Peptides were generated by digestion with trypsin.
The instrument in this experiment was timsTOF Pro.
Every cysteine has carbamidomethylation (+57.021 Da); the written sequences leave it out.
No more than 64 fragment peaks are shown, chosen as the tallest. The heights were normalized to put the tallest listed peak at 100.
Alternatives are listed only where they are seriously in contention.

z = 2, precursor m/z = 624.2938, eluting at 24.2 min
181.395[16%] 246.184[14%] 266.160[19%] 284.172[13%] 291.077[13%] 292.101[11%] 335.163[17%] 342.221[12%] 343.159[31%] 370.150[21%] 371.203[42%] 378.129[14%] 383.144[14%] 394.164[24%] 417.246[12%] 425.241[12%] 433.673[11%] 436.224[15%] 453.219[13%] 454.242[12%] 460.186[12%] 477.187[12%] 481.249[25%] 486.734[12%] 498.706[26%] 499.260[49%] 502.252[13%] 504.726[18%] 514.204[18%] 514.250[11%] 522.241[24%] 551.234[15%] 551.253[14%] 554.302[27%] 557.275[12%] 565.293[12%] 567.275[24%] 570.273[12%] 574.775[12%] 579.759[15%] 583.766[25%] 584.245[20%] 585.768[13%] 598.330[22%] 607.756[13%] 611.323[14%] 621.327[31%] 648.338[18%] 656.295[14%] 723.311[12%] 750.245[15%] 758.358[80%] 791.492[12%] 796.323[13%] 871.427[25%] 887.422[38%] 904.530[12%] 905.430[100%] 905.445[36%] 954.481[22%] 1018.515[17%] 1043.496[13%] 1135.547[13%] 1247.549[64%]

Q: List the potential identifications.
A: {"NDIFCVQSHK": "very high, 99%"}

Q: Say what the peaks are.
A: 905.430 [y7], 758.358 [y6], 499.260 [y4], 371.203 [y3], 887.422 [y7-H2O], 343.159 [b3], 481.249 [y4-H2O], 567.275 [y9^2+], 598.330 [y5], 266.160 [y2-H2O], 1018.515 [y8], 551.234 [b9^2+], 453.219 [y7^2+], 284.172 [y2]

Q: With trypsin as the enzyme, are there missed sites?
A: It has none.

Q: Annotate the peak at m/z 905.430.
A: Assignment for m/z 905.430: y7, i.e. the last 7 residues (FCVQSHK), charge 1+.